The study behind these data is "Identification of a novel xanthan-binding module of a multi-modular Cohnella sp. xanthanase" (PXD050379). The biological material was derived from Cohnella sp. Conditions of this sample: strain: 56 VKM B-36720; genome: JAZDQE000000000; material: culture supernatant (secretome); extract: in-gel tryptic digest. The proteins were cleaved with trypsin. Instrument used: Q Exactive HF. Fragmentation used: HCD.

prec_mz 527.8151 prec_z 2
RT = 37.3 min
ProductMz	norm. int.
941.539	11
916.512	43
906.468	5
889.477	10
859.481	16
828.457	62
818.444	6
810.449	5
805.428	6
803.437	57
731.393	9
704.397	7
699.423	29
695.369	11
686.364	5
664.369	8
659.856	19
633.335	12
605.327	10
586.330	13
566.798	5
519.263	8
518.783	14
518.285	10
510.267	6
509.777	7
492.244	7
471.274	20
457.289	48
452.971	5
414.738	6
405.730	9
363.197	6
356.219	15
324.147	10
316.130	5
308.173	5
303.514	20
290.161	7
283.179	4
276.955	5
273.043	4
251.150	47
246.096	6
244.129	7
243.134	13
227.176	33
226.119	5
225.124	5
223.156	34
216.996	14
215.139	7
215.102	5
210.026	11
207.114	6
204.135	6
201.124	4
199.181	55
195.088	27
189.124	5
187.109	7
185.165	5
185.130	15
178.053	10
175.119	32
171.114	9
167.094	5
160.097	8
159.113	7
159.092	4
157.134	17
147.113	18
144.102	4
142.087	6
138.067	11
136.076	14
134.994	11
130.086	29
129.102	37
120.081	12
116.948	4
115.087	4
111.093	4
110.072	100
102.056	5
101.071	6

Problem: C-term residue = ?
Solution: That is arginine (R).

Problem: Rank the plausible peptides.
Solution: ILELEPGKR
Certainty: 0.99

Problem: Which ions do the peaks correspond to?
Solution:
102.06: imm E
175.12: y1
199.18: a2
227.18: b2
283.18: PGK internal
356.22: b3
405.73: y7-H2O++
414.74: y7++
457.29: y4
471.27: y8++
586.33: y5
699.42: y6
810.45: y7-H2O
828.46: y7
941.54: y8